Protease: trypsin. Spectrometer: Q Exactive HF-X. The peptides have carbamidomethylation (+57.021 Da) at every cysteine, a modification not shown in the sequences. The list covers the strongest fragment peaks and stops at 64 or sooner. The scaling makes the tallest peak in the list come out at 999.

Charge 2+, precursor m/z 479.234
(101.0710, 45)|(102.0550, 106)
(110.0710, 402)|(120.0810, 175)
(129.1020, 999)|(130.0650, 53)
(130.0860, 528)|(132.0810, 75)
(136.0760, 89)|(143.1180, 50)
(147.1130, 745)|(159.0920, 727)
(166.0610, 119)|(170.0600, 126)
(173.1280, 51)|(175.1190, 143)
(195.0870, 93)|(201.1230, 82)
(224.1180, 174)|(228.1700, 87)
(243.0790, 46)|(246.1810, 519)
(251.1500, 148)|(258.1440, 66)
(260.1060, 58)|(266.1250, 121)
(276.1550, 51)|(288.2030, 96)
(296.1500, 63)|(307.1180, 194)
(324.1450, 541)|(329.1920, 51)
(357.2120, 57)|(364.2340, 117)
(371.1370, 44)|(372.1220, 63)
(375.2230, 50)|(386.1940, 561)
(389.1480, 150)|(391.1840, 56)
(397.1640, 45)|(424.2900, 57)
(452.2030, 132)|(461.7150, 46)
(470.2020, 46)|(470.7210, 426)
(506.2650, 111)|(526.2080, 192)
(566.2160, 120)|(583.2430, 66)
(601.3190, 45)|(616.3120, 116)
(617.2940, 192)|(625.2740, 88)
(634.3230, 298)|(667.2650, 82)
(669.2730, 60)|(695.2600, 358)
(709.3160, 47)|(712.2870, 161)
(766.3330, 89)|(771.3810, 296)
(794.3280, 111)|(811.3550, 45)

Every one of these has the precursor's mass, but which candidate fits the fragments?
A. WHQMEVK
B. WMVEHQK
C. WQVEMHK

Answer: A, WHQMEVK. Matched b and y ion counts: 12 for A, 4 for B and 4 for C.

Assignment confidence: 0.99
Labelled peaks:
ion	m/z
Q immonium	101.0710
E immonium	102.0550
H immonium	110.0710
y1-H2O	129.1020
y1-NH3	130.0860
y1	147.1130
W immonium	159.0920
y2-H2O	228.1700
y2	246.1810
internal-QM	260.1060
internal-HQ	266.1250
a2	296.1500
b2	324.1450
y3-H2O	357.2120
internal-QME-H2O	371.1370
y3	375.2230
y6^2	386.1940
internal-QME	389.1480
internal-HQM	397.1640
b3	452.2030
prec-NH3^2	470.7210
y4	506.2650
internal-HQME	526.2080
b4-NH3	566.2160
b4	583.2430
y5-H2O	616.3120
y5-NH3	617.2940
y5	634.3230
b5-NH3	695.2600
b5	712.2870
y6	771.3810
b6-NH3	794.3280
b6	811.3550